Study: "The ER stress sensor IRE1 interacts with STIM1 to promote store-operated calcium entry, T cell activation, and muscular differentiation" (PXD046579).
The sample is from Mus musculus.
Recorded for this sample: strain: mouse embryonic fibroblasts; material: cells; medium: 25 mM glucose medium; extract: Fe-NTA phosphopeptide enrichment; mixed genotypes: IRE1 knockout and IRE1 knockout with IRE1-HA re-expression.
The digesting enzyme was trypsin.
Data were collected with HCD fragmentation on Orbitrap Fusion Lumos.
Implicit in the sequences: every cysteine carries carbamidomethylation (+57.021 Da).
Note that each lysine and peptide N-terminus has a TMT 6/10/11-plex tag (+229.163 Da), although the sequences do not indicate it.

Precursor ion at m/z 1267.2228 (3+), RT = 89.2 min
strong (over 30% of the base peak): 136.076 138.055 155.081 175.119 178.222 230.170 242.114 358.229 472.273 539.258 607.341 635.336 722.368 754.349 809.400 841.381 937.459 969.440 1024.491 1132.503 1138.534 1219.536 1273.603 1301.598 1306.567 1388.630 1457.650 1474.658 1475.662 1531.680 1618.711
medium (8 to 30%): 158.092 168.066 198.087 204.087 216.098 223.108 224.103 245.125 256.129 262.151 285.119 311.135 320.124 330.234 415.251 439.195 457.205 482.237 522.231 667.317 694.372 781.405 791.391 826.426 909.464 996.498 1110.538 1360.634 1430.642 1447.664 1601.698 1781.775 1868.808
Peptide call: QGGYSSQSNYSSPGSSQSYSGPASSYQSSQGGYSR
Probability: 99%
Could also be: n/a
Chemical formula: C155[13C]4H232N45[15N]O63 | Calculated mass: 3798.6469 Da | Precursor error: -0.1 ppm | Explained intensity: 87% | Cleavages seen: 28 of 34 | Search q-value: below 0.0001 | Taxon: Mus musculus | Precursor neutral mass: 3798.647 Da | Stretches of unproven order: P13-Q17, P22-A23, G32-Y33
Peak labels: 136.076 = immonium Y; 155.081 = PG internal; 158.092 = y1-NH3; 175.119 = y1; 198.087 = SQ-H2O internal; 216.098 = SQ internal; 224.103 = SPG-H2O internal; 230.170 = cleaved tag; 242.114 = SPG internal; 245.125 = y2-NH3; 256.129 = PAS internal; 262.151 = y2; 330.234 = a1; 358.229 = b1; 415.251 = b2; 457.205 = PGSSQ internal; 472.273 = b3; 482.237 = y4; 522.231 = y5-NH3; 539.258 = y5; 607.341 = a4; 635.336 = b4; 667.317 = y6; 694.372 = a5; 722.368 = b5; 754.349 = y7; 781.405 = a6; 791.391 = b6-H2O; 809.400 = b6; 841.381 = y8; 909.464 = a7; 937.459 = b7; 969.440 = y9; 996.498 = a8; 1024.491 = b8; 1110.538 = a9; 1132.503 = y10; 1138.534 = b9; 1219.536 = y11; 1273.603 = a10; 1301.598 = b10; 1306.567 = y12; 1360.634 = a11; 1388.630 = b11; 1447.664 = a12; 1457.650 = b12-H2O; 1474.658 = y14; 1475.662 = b12; 1531.680 = y15; 1601.698 = y16-NH3; 1618.711 = y16; 1781.775 = y17; 1868.808 = y18